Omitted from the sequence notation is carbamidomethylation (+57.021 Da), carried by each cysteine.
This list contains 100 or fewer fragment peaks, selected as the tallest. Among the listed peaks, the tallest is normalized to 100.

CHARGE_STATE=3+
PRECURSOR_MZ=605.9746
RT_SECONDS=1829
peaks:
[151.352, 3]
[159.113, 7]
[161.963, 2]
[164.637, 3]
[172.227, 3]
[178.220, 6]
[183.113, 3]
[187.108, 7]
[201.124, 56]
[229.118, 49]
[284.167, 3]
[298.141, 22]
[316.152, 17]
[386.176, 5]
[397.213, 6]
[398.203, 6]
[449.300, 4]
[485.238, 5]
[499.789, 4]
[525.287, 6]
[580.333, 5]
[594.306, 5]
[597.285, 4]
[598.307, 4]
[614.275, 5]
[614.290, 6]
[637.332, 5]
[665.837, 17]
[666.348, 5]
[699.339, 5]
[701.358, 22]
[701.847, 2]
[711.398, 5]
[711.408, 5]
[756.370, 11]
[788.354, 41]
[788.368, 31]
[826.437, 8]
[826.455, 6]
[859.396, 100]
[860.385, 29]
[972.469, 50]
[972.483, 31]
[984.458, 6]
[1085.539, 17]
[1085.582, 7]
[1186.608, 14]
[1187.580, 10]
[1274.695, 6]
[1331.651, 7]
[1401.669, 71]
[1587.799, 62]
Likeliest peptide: VESVAGSTLLASSTDNHK
Estimated confidence: firm, 99%
PTMs: none | Molecular formula: C75H126N22O30 | Mass error: +0.5 ppm | Cleavages seen: 12 of 17 | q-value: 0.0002 | Protein match: GEO08380p1 (RPA3, Q9VYW3) | Order not fixed by the main ion series: V1-E2, T14-N16, H17-K18
Peak labels: y8 (859.396), y16 (1587.799), a2 (201.124), y9 (972.469), b2 (229.118), y7 (788.354), b3-H2O (298.141), y14++ (701.358), y13++ (665.837), y10 (1085.539), b3 (316.152), y11 (1186.608), b9-H2O (826.437), SV internal (187.108), SV-CO internal (159.113), y5 (614.290), b4-H2O (397.213), y12++ (637.332), y2 (284.167)

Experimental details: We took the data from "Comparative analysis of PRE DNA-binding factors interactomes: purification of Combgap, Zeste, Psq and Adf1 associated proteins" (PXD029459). The sample derives from Drosophila melanogaster. Recorded for this sample: strain: S2 cells; material: nuclear extract; extract: immunoprecipitation eluate. Protein digestion was performed with trypsin. The instrument in this experiment was Orbitrap Fusion Lumos.